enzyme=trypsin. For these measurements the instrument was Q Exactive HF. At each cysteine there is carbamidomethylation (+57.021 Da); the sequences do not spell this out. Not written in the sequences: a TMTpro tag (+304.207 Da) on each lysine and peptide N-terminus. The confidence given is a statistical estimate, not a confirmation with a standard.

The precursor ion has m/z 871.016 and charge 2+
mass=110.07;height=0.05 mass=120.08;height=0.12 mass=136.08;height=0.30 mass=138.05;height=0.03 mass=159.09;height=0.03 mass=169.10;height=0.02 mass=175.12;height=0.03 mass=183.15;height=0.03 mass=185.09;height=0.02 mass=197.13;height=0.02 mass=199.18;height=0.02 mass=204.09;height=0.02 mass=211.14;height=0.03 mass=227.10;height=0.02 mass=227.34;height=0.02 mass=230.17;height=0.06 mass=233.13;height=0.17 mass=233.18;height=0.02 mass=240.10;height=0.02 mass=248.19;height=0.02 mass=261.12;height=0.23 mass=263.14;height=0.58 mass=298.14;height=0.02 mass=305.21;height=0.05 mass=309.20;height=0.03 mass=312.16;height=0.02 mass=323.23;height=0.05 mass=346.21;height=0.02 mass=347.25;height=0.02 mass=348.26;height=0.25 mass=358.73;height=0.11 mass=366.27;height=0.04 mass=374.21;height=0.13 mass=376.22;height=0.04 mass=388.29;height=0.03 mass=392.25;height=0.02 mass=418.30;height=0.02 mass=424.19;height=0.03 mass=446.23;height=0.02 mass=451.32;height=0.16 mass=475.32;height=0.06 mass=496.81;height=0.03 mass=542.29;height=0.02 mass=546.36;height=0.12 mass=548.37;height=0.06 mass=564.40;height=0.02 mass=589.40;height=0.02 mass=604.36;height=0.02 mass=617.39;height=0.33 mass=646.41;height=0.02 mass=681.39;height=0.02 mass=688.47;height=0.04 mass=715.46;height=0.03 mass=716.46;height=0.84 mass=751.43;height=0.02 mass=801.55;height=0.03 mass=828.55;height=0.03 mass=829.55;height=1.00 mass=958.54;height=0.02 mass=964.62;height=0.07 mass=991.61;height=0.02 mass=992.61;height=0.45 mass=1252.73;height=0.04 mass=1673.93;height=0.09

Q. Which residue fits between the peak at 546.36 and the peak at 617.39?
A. Spacing 71.03 -> alanine (A), residue mass 71.04.

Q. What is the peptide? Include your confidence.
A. GLAAVIYPYLLPF
Estimated confidence: 0.98

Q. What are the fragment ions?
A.
  263.14 y2+
  376.22 y3+
  475.32 b2+
  546.36 b3+
  617.39 b4+
  716.46 b5+
  829.55 b6+
  992.61 b7+
  1252.73 b9+
  589.40 a4+
  688.47 a5+
  801.55 a6+
  964.62 a7+
  183.15 internal-LP-CO
  211.14 internal-LP
  233.13 internal-YP-CO
  261.12 internal-YP
  374.21 internal-IYP
  424.19 internal-YPY
  120.08 imm. F
  136.08 imm. Y
  305.21 cleaved tag

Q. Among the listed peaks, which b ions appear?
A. b2, b3, b4, b5, b6, b7 and b9.

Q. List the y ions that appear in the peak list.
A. y2 and y3.

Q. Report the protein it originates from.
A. E3 ubiquitin-protein ligase listerin (Ltn1, F1M9Q3), residues 385 to 397.